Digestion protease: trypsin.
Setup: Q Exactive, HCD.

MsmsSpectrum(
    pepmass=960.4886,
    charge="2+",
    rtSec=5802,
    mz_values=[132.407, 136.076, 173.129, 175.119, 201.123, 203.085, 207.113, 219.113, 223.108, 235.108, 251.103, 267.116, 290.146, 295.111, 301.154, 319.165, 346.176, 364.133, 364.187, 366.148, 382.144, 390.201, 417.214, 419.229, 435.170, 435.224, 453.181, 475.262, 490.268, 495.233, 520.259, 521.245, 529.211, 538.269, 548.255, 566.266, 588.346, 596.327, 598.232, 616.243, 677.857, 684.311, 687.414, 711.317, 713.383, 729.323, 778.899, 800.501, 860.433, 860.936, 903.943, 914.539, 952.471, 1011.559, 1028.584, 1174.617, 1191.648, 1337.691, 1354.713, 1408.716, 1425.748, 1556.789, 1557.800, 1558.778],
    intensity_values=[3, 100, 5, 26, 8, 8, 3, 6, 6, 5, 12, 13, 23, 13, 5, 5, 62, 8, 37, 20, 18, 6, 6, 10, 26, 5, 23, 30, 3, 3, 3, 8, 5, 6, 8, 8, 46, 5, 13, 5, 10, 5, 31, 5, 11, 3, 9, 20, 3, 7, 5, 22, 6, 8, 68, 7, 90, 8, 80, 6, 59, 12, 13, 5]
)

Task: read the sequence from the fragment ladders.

At charge 2+, a precursor m/z of 960.4886 gives a neutral mass of 1918.963 Da.

y ladder, starting at 19.018 for water plus a proton, read from the C-terminus:
y1 175.119: +156.101 = R
y2 290.146: +115.027 = D
y3 475.262: +185.116 = K(+57.02)
y4 588.346: +113.084 = L/I
y5 687.414: +99.068 = V
y6 800.501: +113.087 = L/I
y7 914.539: +114.038 = N
y8 1028.584: +114.045 = N
y9 1191.648: +163.064 = Y
y10 1354.713: +163.065 = Y
y11 1425.748: +71.035 = A
y12 1556.789: +131.041 = M
Step from the final y ion to the whole peptide (MH+): 363.18 = unidentified residues

b ions in order from the N-terminus, measured from a proton (1.007):
b2 201.123: +200.116 = perhaps L/I + S, or T + V (order unknown)
b3 364.187: +163.064 = Y
b5 566.266: +202.079 = perhaps A + M, or T + T (order unknown)
b6 729.323: +163.057 = Y

Reading, N- to C-terminus: {200.116}YMAYYNNLVLK[+57.0215]DR (unresolved stretches are given as masses). Leu and Ile weigh the same, so both are written L.

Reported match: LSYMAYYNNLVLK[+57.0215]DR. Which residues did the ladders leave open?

LS accounts for the 200.116 gap (calc. 200.116).
Peptide mass: 1918.961 Da (calculated).

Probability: 90%
Marked peaks: 136.08 imm. Y | 173.13 a2+ | 175.12 y1+ | 201.12 b2+ | 203.09 MA internal | 207.11 AY-CO internal | 223.11 SY-CO internal | 235.11 AY internal | 251.10 SY internal | 267.12 YM-CO internal | 290.15 y2+ | 295.11 YM internal | 346.18 b3-H2O+ | 364.13 SYM-H2O internal | 364.19 b3+ | 366.15 YMA internal | 382.14 SYM internal | 453.18 SYMA internal | 475.26 y3+ | 529.21 YMAY internal | 538.27 a5+ | 548.26 b5-H2O+ | 566.27 b5+ | 588.35 y4+ | 596.33 y9++ | 677.86 y10++ | 687.41 y5+ | 711.32 b6-H2O+ | 713.38 y11++ | 729.32 b6+ | 778.90 y12++ | 800.50 y6+ | 860.43 y13++ | 903.94 y14++ | 914.54 y7+ | 1011.56 y8-NH3+ | 1028.58 y8+ | 1174.62 y9-NH3+ | 1191.65 y9+ | 1337.69 y10-NH3+ | 1354.71 y10+ | 1408.72 y11-NH3+ | 1425.75 y11+ | 1556.79 y12+ | 1557.80 y12+ isotope